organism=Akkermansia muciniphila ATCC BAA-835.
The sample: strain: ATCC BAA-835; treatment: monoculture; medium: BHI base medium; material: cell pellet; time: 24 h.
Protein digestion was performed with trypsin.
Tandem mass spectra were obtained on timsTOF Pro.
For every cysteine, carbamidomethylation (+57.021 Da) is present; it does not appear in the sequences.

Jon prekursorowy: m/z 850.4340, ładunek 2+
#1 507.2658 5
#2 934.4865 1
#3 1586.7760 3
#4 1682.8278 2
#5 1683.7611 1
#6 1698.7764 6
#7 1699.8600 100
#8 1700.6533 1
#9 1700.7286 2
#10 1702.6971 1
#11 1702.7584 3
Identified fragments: {"1699.86": "prec", "507.27": "b5", "1586.78": "y14"}
Peptide matches: {"IHAGQPYNESLTLEK": "tentative"}